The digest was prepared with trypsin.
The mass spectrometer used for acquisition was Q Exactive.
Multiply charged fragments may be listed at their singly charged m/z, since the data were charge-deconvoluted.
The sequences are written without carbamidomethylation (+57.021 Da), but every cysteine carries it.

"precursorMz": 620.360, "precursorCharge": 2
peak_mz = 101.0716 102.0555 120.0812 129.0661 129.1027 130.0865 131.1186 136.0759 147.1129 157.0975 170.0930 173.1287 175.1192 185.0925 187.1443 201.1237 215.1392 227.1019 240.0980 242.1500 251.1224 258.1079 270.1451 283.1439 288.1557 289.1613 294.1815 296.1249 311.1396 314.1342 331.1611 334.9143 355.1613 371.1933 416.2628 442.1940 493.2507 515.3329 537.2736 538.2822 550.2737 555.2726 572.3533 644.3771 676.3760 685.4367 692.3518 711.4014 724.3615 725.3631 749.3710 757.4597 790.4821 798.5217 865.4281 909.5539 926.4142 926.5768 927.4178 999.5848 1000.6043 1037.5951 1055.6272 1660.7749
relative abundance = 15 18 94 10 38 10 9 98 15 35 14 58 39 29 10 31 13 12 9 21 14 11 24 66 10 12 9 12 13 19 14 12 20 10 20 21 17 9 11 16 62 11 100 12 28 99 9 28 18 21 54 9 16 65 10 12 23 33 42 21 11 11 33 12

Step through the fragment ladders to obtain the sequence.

The precursor sits at m/z 620.360 with charge 2+, so the neutral mass is 1238.705 Da.

Beginning at water plus a proton (19.018), read the y ions from the C-terminus:
y1 175.1192: +156.1014 = R
y3 416.2628: +241.1436 = a gap consistent with L/I + Q
y4 515.3329: +99.0701 = V
y5 572.3533: +57.0204 = G
y6 685.4367: +113.0834 = L/I
y7 798.5217: +113.0850 = L/I
y8 926.5768: +128.0551 = Q
y9 1055.6272: +129.0504 = E
From the end of the y ladder to the whole peptide (MH+): 184.09 = a gap consistent with P + S

b-ion ladder, read starting at the N-terminus, from a single proton (1.007):
b2 185.0925: +184.0852 = a gap consistent with P + S
b3 314.1342: +129.0417 = E
b4 442.1940: +128.0598 = Q
b5 555.2726: +113.0786 = L/I

So far the sequence reads {184.0852}EQLLGV{241.1436}R, with masses in place of the unread parts. L stands for leucine or isoleucine, which have the same mass.

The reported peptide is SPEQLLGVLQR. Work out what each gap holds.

Gap 184.0852 -> SP (184.085)
Gap 241.1436 -> LQ (241.143)
Its calculated mass is 1238.698 Da, and the precursor gives 1238.705.

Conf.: 0.90
Labelled peaks: 572.3533: y5; 685.4367: y6; 798.5217: y7; 175.1192: y1; 157.0975: a2; 926.5768: y8; 1055.6272: y9; 185.0925: b2; 442.1940: b4; 416.2628: y3; 355.1613: int PEQ; 314.1342: b3; 102.0555: imm E; 101.0716: imm Q; 909.5539: y8-NH3; 296.1249: b3-H2O; 555.2726: b5; 371.1933: int EQL; 515.3329: y4